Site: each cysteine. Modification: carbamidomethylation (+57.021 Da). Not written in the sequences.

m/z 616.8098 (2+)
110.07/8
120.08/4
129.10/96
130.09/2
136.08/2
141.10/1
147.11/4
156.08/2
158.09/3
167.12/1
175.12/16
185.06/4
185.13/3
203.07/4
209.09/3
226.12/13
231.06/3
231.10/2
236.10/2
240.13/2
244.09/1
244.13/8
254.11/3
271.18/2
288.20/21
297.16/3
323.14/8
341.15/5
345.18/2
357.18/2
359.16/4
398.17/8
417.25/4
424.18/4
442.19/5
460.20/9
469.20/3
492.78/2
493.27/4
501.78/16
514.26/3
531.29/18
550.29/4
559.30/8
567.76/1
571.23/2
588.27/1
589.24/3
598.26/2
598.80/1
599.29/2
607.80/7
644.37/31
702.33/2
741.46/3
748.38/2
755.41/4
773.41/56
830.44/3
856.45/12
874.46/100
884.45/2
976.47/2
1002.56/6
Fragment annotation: 158.09 = y1-NH3; 175.12 = y1; 203.07 = a2; 231.06 = b2; 231.10 = internal TE; 244.09 = internal NE; 244.13 = internal DK; 271.18 = y2-NH3; 288.20 = y2; 341.15 = b3-H2O; 345.18 = internal DKT; 357.18 = internal ELN; 359.16 = b3; 417.25 = y3; 442.19 = b4-H2O; 460.20 = b4; 492.78 = y8-H2O++; 493.27 = y8-NH3++; 501.78 = y8++; 514.26 = y4-NH3; 531.29 = y4; 550.29 = y9-H2O++; 559.30 = y9++; 571.23 = b5-H2O; 589.24 = b5; 607.80 = precursor-H2O++; 644.37 = y5; 702.33 = b6; 755.41 = y6-H2O; 773.41 = y6; 856.45 = y7-H2O; 874.46 = y7; 1002.56 = y8
Likeliest peptide: DDKTELNELR
Posterior probability: 0.75
Close rivals: DDKTEINELR (0.20)

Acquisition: Digestion was done with trypsin. Instrument used: Orbitrap Exploris 480. Fragmentation used: HCD.